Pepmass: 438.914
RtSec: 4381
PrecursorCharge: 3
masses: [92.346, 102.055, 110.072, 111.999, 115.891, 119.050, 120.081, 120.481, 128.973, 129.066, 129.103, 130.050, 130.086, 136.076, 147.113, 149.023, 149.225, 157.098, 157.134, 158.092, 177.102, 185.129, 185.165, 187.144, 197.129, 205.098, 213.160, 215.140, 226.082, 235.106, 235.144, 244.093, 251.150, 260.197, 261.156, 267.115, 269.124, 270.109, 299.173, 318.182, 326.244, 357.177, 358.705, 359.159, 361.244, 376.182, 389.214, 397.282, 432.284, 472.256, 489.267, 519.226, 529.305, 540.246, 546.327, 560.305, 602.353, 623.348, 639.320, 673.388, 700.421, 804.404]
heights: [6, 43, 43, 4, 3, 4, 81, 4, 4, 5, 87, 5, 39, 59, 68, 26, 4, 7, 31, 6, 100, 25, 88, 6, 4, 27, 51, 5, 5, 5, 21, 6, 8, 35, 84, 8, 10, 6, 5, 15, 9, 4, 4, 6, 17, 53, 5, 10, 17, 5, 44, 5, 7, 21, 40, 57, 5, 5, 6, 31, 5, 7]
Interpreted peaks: 147.113 [y1 +K] | 260.197 [y2 +L] | 361.244 [y3 +T] | 432.284 [y4 +A] | 546.327 [y5 +N] | 804.404 [y7 +EE] | 213.160 [b2 +IV] | 326.244 [b3 +L] | 397.282 [b4 +A] | 129.103 [y1-H2O] | 130.086 [y1-NH3] | 529.305 [y5-NH3] | 623.348 [b6-NH3] | 185.165 [a2] | 299.173 [int. LAN] | 102.055 [immonium E]
Leading candidate: IVLANEENATLK
Posterior probability: 99%
Close rivals: none close
PTMs: none
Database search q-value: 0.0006
Protein: Trigger factor (tig, P56420)
Observed mass: 1313.720 Da
Residues whose order the peaks leave open: I1-V2

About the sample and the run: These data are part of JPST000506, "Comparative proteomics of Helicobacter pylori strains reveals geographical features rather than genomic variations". Conditions of this sample: organism: Helicobacter pylori. Digestion was done with trypsin.